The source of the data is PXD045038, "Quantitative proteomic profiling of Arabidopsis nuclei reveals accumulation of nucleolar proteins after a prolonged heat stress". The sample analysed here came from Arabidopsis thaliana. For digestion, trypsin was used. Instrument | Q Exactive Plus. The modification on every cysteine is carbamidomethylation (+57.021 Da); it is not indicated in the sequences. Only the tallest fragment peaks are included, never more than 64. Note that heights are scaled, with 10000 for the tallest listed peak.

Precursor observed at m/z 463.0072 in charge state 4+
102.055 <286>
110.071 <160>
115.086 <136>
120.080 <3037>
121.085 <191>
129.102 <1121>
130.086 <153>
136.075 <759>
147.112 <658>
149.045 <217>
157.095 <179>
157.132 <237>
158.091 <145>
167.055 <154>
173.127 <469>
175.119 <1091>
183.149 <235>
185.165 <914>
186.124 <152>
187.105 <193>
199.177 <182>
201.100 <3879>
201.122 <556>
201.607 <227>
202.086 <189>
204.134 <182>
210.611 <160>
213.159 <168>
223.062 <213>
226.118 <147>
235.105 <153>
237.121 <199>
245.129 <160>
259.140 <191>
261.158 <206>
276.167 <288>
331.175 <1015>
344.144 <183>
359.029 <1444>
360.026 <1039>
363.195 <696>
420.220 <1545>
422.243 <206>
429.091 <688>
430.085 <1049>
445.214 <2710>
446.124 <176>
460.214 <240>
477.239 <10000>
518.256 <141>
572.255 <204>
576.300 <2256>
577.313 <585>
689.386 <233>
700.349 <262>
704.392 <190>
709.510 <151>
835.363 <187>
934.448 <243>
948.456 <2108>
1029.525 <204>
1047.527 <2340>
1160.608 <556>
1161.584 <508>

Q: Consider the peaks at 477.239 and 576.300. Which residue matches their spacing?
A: A gap of 99.061 fits valine (V), residue mass 99.068.

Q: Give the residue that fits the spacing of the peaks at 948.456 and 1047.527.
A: It works out to 99.071, which fits valine (V) (residue mass 99.068).

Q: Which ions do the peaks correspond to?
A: [(175.119, "y1"), (276.167, "y2"), (363.195, "y3"), (420.220, "y4"), (210.611, "y4^2"), (477.239, "y5"), (576.300, "y6"), (689.386, "y7"), (201.122, "b2"), (704.392, "b6"), (948.456, "b8"), (1047.527, "b9"), (1160.608, "b10"), (158.091, "y1-NH3"), (259.140, "y2-NH3"), (201.607, "y4-H2O^2"), (460.214, "y5-NH3"), (1029.525, "b9-H2O"), (173.127, "a2"), (129.102, "int. VG-CO"), (157.095, "int. VG"), (185.165, "int. VI-CO"), (213.159, "int. VI"), (235.105, "int. SF"), (344.144, "int. DID"), (102.055, "imm E"), (120.080, "imm F"), (121.085, "imm F isotope")]

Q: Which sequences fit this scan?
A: LSFKDIDEVILVGGSTR
Probability: 0.99

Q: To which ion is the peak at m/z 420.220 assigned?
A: The ion y4 accounts for m/z 420.220: the last 4 residues (GSTR), charge 1+.

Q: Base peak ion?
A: For m/z 477.239, the assignment is y5: the last 5 residues (GGSTR), charge 1+.